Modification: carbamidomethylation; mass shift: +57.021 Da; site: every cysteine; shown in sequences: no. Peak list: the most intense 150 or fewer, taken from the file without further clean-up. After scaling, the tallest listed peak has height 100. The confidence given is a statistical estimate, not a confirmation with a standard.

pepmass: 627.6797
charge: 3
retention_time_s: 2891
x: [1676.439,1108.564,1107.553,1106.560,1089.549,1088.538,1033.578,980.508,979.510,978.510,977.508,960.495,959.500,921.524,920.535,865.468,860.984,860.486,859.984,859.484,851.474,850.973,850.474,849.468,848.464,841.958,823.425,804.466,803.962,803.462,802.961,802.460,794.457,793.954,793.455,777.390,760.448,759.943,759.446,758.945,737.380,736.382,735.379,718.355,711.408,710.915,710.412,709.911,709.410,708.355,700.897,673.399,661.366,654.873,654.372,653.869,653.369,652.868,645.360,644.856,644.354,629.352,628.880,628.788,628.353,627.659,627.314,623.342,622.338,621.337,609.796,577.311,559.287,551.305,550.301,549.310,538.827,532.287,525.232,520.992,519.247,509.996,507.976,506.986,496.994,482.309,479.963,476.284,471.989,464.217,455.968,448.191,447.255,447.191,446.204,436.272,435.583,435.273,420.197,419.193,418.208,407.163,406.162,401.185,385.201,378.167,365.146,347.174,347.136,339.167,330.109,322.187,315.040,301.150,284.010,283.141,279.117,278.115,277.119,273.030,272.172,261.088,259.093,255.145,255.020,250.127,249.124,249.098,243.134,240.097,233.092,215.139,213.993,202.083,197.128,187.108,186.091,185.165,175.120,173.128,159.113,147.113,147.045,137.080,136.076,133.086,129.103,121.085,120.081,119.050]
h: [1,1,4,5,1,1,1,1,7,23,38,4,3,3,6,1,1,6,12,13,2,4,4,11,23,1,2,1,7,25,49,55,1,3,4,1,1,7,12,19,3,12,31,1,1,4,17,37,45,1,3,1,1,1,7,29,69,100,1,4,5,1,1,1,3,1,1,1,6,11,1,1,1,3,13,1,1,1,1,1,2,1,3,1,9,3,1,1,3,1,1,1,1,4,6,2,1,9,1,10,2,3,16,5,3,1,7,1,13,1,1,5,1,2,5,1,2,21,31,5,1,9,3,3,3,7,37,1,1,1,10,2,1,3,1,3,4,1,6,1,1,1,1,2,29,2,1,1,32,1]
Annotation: y1 = 175.120, y2 = 272.172, y4 = 482.309, y8 = 920.535, y9++ = 538.827, y11++ = 652.868, y12++ = 709.410, y13++ = 758.945, y14++ = 802.460, y15++ = 859.484, b2 = 278.115, b3 = 365.146, b4 = 464.217, y2-NH3 = 255.145, y11-NH3++ = 644.354, y12-NH3++ = 700.897, y14-H2O++ = 793.455, b2-NH3 = 261.088, b3-H2O = 347.136, b4-H2O = 446.204, b4-NH3 = 447.191, b5-H2O = 559.287, b10-H2O++ = 577.311, internal SV-CO = 159.113, internal SV = 187.108, internal NS = 202.083, internal NSV-H2O = 283.141, internal NSV = 301.150, internal PMR = 385.201, imm. Y = 136.076, imm. Y 13C = 137.080, b2 13C = 279.117, b4-NH3 13C = 448.191, y11-NH3++ 13C = 644.856, y11-NH3++ 13C2 = 645.360, y11++ 13C = 653.369, y11++ 13C2 = 653.869, y11++ 13C3 = 654.372, y12++ 13C = 709.911, y12++ 13C2 = 710.412, y12++ 13C3 = 710.915, y13++ 13C = 759.446, y13++ 13C2 = 759.943, y13++ 13C3 = 760.448, y14-H2O++ 13C = 793.954, y14-H2O++ 13C2 = 794.457, y14++ 13C = 802.961, y14++ 13C2 = 803.462, y14++ 13C3 = 803.962, y15++ 13C = 859.984, y15++ 13C2 = 860.486, y15++ 13C3 = 860.984
Assignment: YNSVIPMRPLNNPLPR [99%]
Modifications: none
Molecular formula: C84H137N25O22S
Error: +4.4 ppm
Intensity explained: 58%
Backbone bonds with an ion: 10 of 15
Organism: Homo sapiens
Observed mass: 1880.017 Da

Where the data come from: This one is from Homo sapiens. The peptides result from digestion with trypsin. Peptides were fragmented with HCD.